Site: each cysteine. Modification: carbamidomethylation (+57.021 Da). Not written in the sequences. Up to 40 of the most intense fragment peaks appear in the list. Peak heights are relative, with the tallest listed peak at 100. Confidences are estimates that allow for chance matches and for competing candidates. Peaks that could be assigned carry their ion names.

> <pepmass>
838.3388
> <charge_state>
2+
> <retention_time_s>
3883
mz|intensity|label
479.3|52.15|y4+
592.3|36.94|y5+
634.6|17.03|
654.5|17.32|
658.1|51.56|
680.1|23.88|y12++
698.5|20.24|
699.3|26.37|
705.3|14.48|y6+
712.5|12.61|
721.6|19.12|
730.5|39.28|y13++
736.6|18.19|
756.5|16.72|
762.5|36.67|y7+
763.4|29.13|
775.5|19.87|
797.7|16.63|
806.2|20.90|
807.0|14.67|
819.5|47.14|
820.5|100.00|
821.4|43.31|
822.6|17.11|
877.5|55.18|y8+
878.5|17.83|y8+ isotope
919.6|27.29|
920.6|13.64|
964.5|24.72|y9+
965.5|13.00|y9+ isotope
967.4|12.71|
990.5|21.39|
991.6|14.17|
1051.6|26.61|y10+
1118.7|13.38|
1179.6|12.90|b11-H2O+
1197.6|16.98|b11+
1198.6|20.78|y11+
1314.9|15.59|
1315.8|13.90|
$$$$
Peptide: TDTCM[+15.9949]SSN[+0.9840]GLLCSGR
Probability: 98%
Other contenders: none in contention
Molecular formula: C62H106N20O28S3 | Theoretical neutral mass: 1674.6648 Da | Matched intensity: 38% | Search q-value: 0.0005 | From protein: Integrin beta-3 (ITGB3, P05106) | Residues: 590-604 | Precursor neutral mass: 1674.663 Da | Order not fixed by the main ion series: T1-D2, C12-R15

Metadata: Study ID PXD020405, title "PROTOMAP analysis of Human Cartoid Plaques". The sample was obtained from Homo sapiens. Sample details: material: carotid atherosclerotic plaque tissue; clinical group: carotid atherosclerosis; method: SDS-PAGE in-gel tryptic digest, label-free LC-MS/MS; fraction: gel band 5. The digesting enzyme was trypsin. Precursor fragmentation: CID. The fragment scans are low resolution (about ±0.5 m/z).